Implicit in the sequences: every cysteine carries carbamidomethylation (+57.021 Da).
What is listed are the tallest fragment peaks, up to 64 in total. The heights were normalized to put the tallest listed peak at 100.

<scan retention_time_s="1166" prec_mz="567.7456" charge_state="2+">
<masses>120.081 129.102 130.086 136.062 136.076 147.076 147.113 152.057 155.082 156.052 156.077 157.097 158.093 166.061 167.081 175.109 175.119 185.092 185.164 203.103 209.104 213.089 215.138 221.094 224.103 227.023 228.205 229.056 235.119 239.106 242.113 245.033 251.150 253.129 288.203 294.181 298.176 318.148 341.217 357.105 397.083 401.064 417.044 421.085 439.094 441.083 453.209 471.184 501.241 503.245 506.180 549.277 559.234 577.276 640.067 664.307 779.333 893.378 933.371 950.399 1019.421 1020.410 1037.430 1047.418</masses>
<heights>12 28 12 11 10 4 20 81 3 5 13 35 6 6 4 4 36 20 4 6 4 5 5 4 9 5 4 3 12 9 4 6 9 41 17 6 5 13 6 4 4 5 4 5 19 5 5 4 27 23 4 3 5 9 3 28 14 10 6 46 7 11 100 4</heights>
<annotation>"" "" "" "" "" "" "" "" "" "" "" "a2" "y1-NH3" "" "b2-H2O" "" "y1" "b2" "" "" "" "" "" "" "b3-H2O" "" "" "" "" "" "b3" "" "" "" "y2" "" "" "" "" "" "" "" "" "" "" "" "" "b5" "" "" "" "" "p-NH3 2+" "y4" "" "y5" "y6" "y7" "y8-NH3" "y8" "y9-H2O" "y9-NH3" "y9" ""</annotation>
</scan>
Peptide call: PSGNDSCELR
ID confidence: 0.99
Modifications: only the fixed ones
Elemental formula: C43H71N15O19S
Backbone bonds with an ion: 8 of 9
Protein: Dual specificity protein kinase TTK (TTK, P33981)
Observed mass: 1133.477 Da

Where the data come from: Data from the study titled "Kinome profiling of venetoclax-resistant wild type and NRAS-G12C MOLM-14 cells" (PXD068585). The material is from Homo sapiens. Conditions of this sample: strain: MOLM-14; material: cells; genotype: NRAS G12C; extract: multiplexed kinase inhibitor bead enrichment. Digestion protease: trypsin. Mass spectrometer Q Exactive HF, fragmentation HCD.